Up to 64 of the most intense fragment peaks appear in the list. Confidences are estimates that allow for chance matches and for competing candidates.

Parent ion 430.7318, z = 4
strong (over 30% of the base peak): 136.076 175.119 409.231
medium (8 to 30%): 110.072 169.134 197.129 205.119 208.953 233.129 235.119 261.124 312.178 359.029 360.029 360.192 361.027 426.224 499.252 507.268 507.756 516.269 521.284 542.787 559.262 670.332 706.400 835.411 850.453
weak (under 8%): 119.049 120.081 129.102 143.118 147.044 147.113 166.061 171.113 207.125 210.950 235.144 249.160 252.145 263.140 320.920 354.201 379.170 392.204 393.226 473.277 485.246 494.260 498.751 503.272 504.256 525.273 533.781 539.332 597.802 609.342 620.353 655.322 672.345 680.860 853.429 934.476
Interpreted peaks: 175.119 is y1 +R, 312.178 is y2 +H, 409.231 is y3 +P, 205.119 is y3 2+, 609.342 is y5 +TV, 706.400 is y6 +P, 850.453 is y8 +GS, 494.260 is y9 2+ +H, 542.787 is y10 2+ +P, 680.860 is y12 2+ +YL, 261.124 is b2 +YP, 360.192 is b3 +V, 507.756 is b9 2+, 392.204 is y3-NH3, 533.781 is y10-H2O 2+, 672.345 is y12-NH3 2+, 498.751 is b9-H2O 2+, 597.802 is b11-H2O 2+, 233.129 is a2, 426.224 is precursor-H2O 4+, 169.134 is int(PV-CO), 197.129 is int(PV), 207.125 is int(PH-CO), 235.119 is int(PH), 235.144 is int(VY-CO), 263.140 is int(VY), 379.170 is int(PHGS), 473.277 is int(PVYL), 110.072 is immonium H, 136.076 is immonium Y
Candidate peptides:
1. YPVYLPHGSPTVPHR [very strong]
Modifications: none
Formula: C81H118N22O20
Monoisotopic mass: 1718.8893 Da
Precursor mass error: +5.1 ppm
Matched intensity: 65%
Precursor neutral mass: 1718.898 Da
Residues the ladder does not order: Y1-P2, Y4-L5, G8-S9, T11-V12

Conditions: Derived from Homo sapiens. Fragmented by HCD.